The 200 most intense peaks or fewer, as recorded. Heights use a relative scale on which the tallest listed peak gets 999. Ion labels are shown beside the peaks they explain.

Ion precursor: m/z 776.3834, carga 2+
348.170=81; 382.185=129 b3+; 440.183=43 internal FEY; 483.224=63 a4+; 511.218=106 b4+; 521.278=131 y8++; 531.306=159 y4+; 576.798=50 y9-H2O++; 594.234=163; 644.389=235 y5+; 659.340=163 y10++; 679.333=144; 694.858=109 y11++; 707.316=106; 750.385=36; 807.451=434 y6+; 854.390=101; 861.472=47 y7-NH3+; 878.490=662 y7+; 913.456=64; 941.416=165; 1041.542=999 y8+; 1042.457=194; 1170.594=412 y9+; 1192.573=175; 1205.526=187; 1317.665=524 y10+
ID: YAFEYAYLNNRK
Est. probability: 0.99
Molecular formula: C73H102N18O20
Monoisotopic mass: 1550.7518 Da
Mass error: +0.3 ppm
Explained intensity: 75%
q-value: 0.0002
Measured neutral mass: 1550.752 Da

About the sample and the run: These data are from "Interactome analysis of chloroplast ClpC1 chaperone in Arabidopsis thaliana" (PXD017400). organism=Arabidopsis thaliana. Sample details: material: rosette leaf, StrepTactin affinity eluate. The protease used was trypsin. Spectra were acquired on Q Exactive.